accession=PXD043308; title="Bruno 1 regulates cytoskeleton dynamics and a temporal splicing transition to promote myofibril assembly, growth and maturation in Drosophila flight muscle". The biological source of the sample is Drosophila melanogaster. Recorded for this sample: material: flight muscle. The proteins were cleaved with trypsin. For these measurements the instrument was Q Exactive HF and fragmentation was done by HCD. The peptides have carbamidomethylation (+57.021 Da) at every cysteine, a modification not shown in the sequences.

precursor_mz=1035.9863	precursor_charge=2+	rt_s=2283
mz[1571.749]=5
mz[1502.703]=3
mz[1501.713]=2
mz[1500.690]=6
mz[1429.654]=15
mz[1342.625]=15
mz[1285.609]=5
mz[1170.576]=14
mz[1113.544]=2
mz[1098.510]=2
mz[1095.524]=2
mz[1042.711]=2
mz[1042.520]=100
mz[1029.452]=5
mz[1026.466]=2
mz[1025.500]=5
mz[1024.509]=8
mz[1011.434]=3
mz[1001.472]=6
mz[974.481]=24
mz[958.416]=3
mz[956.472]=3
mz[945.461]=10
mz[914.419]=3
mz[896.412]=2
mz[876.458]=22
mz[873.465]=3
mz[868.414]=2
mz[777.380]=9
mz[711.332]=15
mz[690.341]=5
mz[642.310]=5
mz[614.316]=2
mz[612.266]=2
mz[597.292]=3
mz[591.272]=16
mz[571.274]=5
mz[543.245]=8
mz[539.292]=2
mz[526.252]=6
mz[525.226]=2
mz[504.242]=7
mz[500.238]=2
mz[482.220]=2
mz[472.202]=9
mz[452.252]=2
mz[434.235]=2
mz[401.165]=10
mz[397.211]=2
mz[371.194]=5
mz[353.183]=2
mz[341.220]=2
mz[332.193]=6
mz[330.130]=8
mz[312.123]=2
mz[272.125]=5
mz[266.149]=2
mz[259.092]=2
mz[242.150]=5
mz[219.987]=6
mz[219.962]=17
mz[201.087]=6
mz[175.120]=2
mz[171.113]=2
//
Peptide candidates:
  VAAEEAASGDGAPPASVSGDGQK (99%)
Modifications: none
Formula: C84H135N25O36
Theoretical neutral mass: 2069.9502 Da
Precursor mass error: +3.8 ppm
Share of listed intensity explained: 70%
Cleavages seen: 17 of 22
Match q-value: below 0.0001
Protein match: peptidylprolyl isomerase (zda, Q7K3D4)
Position in protein: 26-48
Taxon: Drosophila melanogaster
Neutral mass: 2069.958 Da
Order not fixed by the main ion series: V1-A2, P14-A15, G19-D20, G21-K23
What each peak is:
171.113  b2
201.087  int(AE)
242.150  b3
259.092  int(EE)
266.149  int(APP)
272.125  int(AAE)
330.130  int(AEE)
332.193  y3
353.183  b4-18
371.194  b4
401.165  int(AAEE)
452.252  int(PPASV)
482.220  b5-18
500.238  b5
504.242  y5
571.274  b6
591.272  y6
614.316  a7
642.310  b7
690.341  y7
711.332  b8-18
777.380  y8
945.461  y10
958.416  b11
1011.434  b12-18
1024.509  y11-18
1025.500  y11-17
1029.452  b12
1042.520  y11
1113.544  y12
1170.576  y13
1285.609  y14
1342.625  y15
1429.654  y16
1500.690  y17
1571.749  y18